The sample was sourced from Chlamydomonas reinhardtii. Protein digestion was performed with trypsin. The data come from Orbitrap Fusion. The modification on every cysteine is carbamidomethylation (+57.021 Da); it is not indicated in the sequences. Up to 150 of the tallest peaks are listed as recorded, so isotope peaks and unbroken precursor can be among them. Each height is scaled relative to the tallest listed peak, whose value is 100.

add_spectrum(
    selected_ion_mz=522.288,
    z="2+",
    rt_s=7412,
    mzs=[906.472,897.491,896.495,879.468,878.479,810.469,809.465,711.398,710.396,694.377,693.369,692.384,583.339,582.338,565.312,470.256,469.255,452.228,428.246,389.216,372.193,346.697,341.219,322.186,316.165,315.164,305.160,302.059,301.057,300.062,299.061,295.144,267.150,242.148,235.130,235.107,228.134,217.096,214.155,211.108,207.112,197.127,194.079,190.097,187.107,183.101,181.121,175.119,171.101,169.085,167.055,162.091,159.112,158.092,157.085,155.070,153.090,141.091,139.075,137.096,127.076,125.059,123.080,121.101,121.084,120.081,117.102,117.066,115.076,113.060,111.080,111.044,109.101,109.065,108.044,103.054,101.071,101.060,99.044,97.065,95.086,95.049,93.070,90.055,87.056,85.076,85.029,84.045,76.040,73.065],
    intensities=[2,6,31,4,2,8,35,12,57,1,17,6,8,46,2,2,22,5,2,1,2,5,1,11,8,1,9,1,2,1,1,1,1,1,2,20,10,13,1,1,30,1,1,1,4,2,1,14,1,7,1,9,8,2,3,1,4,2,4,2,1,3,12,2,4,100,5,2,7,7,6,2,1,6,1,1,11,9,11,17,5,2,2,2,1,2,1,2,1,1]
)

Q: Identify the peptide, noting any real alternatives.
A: FSVQLFFR, probability 0.99

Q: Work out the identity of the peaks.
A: y1 = 175.119; y2 = 322.186; y3 = 469.255; y4 = 582.338; y5 = 710.396; y6 = 809.465; y7 = 896.495; b2 = 235.107; y1-NH3 = 158.092; y2-NH3 = 305.160; y3-NH3 = 452.228; y4-NH3 = 565.312; y5-NH3 = 693.369; y7-H2O = 878.479; y7-NH3 = 879.468; b2-H2O = 217.096; b3-H2O = 316.165; a2 = 207.112; int(SV-CO) = 159.112; int(SV) = 187.107; int(QL-CO) = 214.155; int(VQ) = 228.134; int(QL) = 242.148; int(FF-CO) = 267.150; int(FF) = 295.144; int(SVQ) = 315.164; int(VQL) = 341.219; int(QLF) = 389.216; int(SVQL) = 428.246; immonium Q-NH3 = 84.045; immonium Q = 101.071; immonium F = 120.081; immonium F 13C = 121.084; y3 13C = 470.256; y4 13C = 583.339; y5-NH3 13C = 694.377; y5 13C = 711.398; y6 13C = 810.469; y7 13C = 897.491

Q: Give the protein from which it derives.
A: Uncharacterized protein (CHLRE_03g204500v5, A0A2K3DZ68), residues 706 to 713.

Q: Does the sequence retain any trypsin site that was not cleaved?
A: No, none.

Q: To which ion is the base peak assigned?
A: The m/z 120.081 peak is immonium F, meaning the immonium ion of phenylalanine.

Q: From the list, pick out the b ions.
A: b2.